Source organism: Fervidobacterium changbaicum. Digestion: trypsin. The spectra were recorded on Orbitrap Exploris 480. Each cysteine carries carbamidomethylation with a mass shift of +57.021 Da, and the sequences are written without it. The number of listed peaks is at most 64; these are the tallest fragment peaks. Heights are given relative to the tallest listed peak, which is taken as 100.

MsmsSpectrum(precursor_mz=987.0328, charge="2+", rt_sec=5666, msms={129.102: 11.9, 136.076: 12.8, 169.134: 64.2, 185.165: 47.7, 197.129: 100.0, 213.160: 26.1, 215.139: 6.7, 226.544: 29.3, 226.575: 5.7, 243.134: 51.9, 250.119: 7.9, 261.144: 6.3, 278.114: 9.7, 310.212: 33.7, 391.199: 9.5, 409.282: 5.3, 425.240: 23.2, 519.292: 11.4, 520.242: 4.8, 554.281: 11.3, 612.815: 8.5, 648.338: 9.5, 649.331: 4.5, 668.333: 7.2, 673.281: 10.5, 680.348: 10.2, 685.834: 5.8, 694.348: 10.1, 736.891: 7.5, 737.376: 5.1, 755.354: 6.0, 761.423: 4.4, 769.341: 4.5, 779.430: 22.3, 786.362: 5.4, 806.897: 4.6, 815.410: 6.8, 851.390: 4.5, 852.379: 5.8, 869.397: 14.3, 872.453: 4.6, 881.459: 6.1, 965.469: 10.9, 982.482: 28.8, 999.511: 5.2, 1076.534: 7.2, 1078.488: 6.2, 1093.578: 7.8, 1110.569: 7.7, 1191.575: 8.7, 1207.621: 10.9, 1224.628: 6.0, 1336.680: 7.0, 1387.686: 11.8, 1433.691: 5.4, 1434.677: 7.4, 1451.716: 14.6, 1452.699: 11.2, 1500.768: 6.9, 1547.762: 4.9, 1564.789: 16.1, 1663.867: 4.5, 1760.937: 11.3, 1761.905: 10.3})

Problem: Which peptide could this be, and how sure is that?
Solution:
1. IVPVIDENSNIKNYLEI (confident)

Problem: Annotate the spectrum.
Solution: Imm-Y 136.076, a2 185.165, b2 213.160, y2-H2O 243.134, y2 261.144, b3 310.212, NYL internal 391.199, b4 409.282, PVID internal 425.240, IKNY internal 519.292, NYLE internal 520.242, PVIDE internal 554.281, y6-H2O 761.423, y6 779.430, y15-NH3²⁺ 872.453, y9 1093.578, y10 1207.621, y11 1336.680, y12-H2O 1433.691, y12-NH3 1434.677, y12 1451.716, y13-NH3 1547.762, y13 1564.789, y14 1663.867, y15 1760.937

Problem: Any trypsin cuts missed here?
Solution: Total missed: 1 (after K12).

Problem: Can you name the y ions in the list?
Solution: y2, y6, y9, y10, y11, y12, y13, y14 and y15.

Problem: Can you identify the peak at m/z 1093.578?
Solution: m/z 1093.578 is assigned as y9, that is, the last 9 residues (SNIKNYLEI), charge 1+.

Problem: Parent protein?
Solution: DUF4438 domain-containing protein (CBS1_09880, A0AAE5XDD6), residues 278 to 294.